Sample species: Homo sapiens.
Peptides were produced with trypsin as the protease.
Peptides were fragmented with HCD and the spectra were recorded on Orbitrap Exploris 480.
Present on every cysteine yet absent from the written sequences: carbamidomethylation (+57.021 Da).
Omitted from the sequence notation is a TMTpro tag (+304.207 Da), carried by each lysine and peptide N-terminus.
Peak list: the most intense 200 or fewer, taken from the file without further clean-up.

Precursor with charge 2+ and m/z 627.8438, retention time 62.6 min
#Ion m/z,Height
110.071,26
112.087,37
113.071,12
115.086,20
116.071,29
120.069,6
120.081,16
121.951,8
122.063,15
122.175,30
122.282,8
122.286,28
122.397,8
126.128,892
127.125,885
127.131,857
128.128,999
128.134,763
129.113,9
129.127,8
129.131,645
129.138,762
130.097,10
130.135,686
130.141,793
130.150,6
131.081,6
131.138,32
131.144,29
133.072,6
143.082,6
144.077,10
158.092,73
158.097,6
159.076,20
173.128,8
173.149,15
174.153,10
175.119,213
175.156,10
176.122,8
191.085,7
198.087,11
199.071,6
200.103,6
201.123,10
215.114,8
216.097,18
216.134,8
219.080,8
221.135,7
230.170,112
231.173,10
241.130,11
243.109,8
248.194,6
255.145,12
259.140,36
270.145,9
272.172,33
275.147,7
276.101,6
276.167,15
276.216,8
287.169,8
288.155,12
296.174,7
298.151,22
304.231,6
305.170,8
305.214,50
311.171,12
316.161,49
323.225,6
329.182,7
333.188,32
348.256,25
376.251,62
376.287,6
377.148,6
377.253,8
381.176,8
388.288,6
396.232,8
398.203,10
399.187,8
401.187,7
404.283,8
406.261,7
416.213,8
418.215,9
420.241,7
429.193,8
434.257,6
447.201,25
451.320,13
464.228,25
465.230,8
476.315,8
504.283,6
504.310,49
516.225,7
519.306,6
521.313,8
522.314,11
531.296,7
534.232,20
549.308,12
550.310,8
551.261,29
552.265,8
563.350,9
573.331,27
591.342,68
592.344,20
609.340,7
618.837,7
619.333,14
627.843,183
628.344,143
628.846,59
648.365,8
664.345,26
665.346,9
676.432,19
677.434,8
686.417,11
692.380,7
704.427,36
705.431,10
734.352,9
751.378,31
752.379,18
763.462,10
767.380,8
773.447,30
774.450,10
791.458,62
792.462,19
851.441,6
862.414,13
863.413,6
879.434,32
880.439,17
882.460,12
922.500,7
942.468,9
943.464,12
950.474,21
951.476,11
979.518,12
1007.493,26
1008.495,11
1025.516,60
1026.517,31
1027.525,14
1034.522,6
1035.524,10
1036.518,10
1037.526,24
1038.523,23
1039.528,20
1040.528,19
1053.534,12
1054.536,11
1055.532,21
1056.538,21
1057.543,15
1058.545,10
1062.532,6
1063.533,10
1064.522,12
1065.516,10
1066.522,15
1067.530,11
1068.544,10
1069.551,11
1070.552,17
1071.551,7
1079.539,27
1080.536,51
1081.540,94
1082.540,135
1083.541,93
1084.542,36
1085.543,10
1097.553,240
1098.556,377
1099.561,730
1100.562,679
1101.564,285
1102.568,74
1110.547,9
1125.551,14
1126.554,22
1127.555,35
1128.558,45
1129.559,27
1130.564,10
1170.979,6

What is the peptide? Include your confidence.
AQSLSMGTR
ID confidence: 99%

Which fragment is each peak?
112.087: imm(R-NH3), 126.128: reporter, 127.125: reporter, 127.131: reporter, 128.128: reporter, 128.134: reporter, 129.113: imm(R), 129.127: reporter, 129.131: reporter, 129.138: reporter, 130.135: reporter, 130.141: reporter, 131.138: reporter, 131.144: reporter, 158.092: y1-NH3, 175.119: y1, 176.122: y1 isotope, 259.140: y2-NH3, 270.145: int. SLS-H2O, 276.101: int. SMG, 276.167: y2, 288.155: int. SLS, 305.214: tag ion, 311.171: int. QSL-H2O, 316.161: y3-NH3, 329.182: int. QSL, 333.188: y3, 348.256: a1, 376.251: b1, 377.148: int. SMGT, 377.253: b1 isotope, 416.213: int. QSLS, 447.201: y4-NH3, 464.228: y4, 465.230: y4 isotope, 476.315: a2, 504.310: b2, 534.232: y5-NH3, 551.261: y5, 552.265: y5 isotope, 563.350: a3, 573.331: b3-H2O, 591.342: b3, 592.344: b3 isotope, 618.837: precursor-H2O²⁺, 619.333: precursor-NH3²⁺, 627.843: precursor²⁺, 628.344: precursor²⁺ isotope, 628.846: precursor²⁺ 2nd isotope, 664.345: y6, 665.346: y6 isotope, 676.432: a4, 677.434: a4 isotope, 686.417: b4-H2O, 704.427: b4, 705.431: b4 isotope, 734.352: y7-NH3, 751.378: y7, 752.379: y7 isotope, 763.462: a5, 773.447: b5-H2O, 774.450: b5-H2O isotope, 791.458: b5, 792.462: b5 isotope, 862.414: y8-NH3, 863.413: y8-NH3 isotope, 879.434: y8, 880.439: y8 isotope, 922.500: b6, 979.518: b7, 1063.533: b8-NH3

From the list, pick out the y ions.
y1, y2, y3, y4, y5, y6, y7 and y8.